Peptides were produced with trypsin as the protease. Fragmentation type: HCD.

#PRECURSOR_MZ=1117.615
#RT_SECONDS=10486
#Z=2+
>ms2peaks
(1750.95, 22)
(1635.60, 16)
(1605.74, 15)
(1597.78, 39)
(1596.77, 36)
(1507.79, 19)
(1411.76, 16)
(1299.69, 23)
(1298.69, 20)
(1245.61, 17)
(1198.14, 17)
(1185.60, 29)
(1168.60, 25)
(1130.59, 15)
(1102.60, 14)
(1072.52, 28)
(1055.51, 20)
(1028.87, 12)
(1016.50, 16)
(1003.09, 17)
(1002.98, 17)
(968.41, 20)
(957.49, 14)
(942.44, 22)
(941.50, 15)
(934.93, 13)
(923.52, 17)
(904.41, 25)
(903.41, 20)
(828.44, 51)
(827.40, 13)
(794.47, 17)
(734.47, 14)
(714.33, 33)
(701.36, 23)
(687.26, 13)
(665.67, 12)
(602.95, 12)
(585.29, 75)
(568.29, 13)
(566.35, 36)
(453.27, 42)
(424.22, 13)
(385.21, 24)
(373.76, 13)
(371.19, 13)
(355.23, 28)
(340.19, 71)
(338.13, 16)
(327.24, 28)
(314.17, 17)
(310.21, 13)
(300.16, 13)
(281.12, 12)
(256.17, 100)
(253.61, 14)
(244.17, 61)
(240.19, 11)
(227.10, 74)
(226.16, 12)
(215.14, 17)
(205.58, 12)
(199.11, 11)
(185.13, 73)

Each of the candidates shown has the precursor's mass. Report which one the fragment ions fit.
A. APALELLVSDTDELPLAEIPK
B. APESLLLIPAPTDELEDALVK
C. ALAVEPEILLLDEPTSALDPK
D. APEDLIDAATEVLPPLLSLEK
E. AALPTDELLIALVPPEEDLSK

ALAVEPEILLLDEPTSALDPK, choice C.

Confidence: 99%
Peaks accounted for:
- 256.17: b3
- 585.29: internal-PTSALD
- 185.13: b2
- 340.19: internal-PEI
- 244.17: y2
- 828.44: y8
- 453.27: internal-PEIL
- 566.35: internal-PEILL
- 1185.60: y11
- 327.24: a4
- 1072.52: y10
- 355.23: b4
- 1299.69: y12 isotope
- 1750.95: y16
- 1298.69: y12
- 1411.76: y13
- 957.49: y9
- 300.16: internal-AVE
- 226.16: y2-H2O